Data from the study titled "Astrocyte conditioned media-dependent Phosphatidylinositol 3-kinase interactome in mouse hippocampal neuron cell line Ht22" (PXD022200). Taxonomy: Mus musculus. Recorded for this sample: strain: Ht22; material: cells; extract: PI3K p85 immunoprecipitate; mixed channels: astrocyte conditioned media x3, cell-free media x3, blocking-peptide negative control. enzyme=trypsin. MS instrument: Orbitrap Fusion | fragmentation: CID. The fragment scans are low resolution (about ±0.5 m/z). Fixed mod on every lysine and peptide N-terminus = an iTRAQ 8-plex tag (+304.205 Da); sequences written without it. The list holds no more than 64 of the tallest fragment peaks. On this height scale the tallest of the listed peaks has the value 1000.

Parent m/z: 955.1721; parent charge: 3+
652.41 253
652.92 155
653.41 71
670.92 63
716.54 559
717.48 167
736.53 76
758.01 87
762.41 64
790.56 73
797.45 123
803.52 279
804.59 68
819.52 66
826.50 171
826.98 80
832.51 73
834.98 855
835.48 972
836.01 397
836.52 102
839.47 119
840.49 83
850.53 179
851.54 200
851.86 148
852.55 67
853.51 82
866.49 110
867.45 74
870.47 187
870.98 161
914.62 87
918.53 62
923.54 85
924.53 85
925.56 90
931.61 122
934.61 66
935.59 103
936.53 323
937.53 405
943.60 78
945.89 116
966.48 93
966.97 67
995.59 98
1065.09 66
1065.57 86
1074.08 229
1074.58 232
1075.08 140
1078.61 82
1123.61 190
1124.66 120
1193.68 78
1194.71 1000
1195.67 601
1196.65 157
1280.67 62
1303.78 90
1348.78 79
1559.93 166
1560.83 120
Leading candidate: TQQGLYQAPGPNPQFQSPPAK selected as M+1 [45%]; alternatively TQQGLYQAPGPN[Deamidated]PQFQSPPAK [30%]; alternatively TQQGLYQ[Deamidated]APGPNPQFQSPPAK [10%]; alternatively other [15%]
Protein's organism: Mus musculus
Peak annotations (first sequence):
* 716.54 = y4
* 803.52 = y5
* 931.61 = y6
* 1078.61 = y7
* 1303.78 = y9
* 652.41 = y9++
* 758.01 = y11++
* 834.98 = y13++
* 870.47 = y14++
* 934.61 = y15++
* 832.51 = b5
* 995.59 = b6
* 1123.61 = b7
* 1194.71 = b8
* 1348.78 = b10
* 1559.93 = b12
* 966.48 = b15++
* 1074.08 = b17++
* 914.62 = y6-NH3
* 925.56 = y15-H2O++
* 1065.09 = b17-H2O++
* 717.48 = y4 isotope
* 1124.66 = b7 isotope
* 1195.67 = b8 isotope
* 1560.83 = b12 isotope